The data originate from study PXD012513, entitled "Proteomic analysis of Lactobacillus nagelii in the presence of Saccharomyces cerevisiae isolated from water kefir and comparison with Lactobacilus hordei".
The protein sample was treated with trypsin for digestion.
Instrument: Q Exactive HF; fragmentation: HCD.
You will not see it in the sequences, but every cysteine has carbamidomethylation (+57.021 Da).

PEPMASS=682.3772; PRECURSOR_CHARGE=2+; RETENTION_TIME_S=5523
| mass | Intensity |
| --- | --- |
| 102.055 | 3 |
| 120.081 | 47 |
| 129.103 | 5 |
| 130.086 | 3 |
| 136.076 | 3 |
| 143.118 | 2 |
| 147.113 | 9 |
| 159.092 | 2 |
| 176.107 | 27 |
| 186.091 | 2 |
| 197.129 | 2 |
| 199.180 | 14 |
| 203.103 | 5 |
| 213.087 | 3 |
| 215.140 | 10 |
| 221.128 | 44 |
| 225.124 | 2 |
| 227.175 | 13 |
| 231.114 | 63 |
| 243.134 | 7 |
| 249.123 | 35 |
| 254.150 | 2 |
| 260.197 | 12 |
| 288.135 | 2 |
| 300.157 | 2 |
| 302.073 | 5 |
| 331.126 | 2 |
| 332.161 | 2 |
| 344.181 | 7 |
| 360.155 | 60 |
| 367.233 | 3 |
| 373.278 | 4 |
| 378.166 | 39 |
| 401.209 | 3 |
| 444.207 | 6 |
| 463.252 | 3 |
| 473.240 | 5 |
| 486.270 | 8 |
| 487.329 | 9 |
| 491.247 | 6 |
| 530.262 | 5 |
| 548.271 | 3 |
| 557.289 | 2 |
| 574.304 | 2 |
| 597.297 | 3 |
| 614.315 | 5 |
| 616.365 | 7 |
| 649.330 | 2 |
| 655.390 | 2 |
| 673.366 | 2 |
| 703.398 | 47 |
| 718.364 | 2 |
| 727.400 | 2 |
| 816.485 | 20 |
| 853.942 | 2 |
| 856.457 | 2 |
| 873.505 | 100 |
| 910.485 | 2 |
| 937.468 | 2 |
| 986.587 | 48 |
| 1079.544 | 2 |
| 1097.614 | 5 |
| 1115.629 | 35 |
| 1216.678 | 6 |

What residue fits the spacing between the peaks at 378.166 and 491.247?
The separation is 113.081, consistent with leucine or isoleucine (L/I) at residue mass 113.084.

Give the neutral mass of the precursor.
1362.740 Da [(m/z − 1.00728) × 2].

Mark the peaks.
873.505 is y8, 231.114 is b2-H2O, 360.155 is b3-H2O, 986.587 is y9, 120.081 is immonium F, 703.398 is y6, 221.128 is a2, 378.166 is b3, 1115.629 is y10, 249.123 is b2, 816.485 is y7, 199.180 is int(IL-CO), 227.175 is int(IL), 260.197 is y2, 215.140 is int(EL-CO), 147.113 is y1, 344.181 is int(TEL), 243.134 is int(EL), 616.365 is y5, 491.247 is b4, 444.207 is int(LSEN), 1216.678 is y11, 1097.614 is y10-H2O, 473.240 is b4-H2O, 129.103 is y1-H2O, 530.262 is b5-H2O, 373.278 is y3, 102.055 is immonium E, 463.252 is a4, 130.086 is y1-NH3, 548.271 is b5, 225.124 is int(EL-H2O), 300.157 is int(ELG), 673.366 is precursor-H2O(2+), 331.126 is int(SEN)

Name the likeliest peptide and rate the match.
1. FTELGLSENILK, probability 99%

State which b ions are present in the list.
b2, b3, b4 and b5.

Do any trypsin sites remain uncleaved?
None present.

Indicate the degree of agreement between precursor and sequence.
theoretical_mz=682.3770; error=+0.3 ppm.